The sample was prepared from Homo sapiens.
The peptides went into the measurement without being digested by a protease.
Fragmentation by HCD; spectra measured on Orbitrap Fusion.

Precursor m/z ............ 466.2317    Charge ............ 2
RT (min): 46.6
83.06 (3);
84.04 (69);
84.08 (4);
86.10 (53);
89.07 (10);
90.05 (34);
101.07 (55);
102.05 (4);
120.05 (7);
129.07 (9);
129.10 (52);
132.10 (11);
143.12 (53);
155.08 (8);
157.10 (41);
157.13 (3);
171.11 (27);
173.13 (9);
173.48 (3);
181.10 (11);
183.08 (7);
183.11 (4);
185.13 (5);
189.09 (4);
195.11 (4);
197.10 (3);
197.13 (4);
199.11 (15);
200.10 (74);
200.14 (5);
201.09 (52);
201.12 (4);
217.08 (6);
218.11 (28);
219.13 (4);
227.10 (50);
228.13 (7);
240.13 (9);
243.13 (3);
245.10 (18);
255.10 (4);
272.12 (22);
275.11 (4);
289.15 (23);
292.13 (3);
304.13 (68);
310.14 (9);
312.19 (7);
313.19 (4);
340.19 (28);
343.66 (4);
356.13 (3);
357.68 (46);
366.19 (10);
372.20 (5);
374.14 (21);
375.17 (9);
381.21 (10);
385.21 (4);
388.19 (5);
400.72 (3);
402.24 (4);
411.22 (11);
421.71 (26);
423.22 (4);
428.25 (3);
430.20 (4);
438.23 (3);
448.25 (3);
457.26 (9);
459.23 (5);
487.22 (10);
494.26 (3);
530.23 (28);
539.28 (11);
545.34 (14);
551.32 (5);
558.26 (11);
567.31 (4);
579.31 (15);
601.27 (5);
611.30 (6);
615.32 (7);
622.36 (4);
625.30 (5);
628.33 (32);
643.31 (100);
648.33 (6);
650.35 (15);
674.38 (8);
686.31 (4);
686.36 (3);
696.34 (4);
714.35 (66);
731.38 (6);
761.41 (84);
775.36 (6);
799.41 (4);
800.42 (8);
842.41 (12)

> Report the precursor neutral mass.
Neutral mass = 2 × (m/z − 1.00728) = 930.449 Da.

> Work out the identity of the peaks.
90.05  y1+
218.11  y2+
289.15  y3+
402.24  y4+
628.33  y6+
775.36  y7+
157.10  b2+
304.13  b3+
530.23  b5+
643.31  b6+
714.35  b7+
842.41  b8+
200.10  y2-H2O+
201.09  y2-NH3+
272.12  y3-NH3+
385.21  y4-NH3+
611.30  y6-NH3+
240.13  b3-CH4SO+
579.31  b6-CH4SO+
625.30  b6-H2O+
650.35  b7-CH4SO+
696.34  b7-H2O+
129.10  a2+
615.32  a6+
313.19  IAQ internal
340.19  PEI internal
356.13  M(ox)PE-H2O internal
374.14  M(ox)PE internal
411.22  PEIA internal
487.22  M(ox)PEI internal
539.28  PEIAQ internal
84.04  imm E-H2O
86.10  imm L/I
101.07  imm Q
102.05  imm E

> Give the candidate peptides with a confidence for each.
{"GVM(ox)PEIAQA": 0.99}

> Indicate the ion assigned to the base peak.
The peak at m/z 643.31 comes from b6+, that is, the first 6 residues (GVMPEI), charge 1+.

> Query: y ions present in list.
y1, y2, y3, y4, y6 and y7.

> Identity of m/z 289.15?
m/z 289.15 is due to y3+, that is, the last 3 residues (AQA), charge 1+.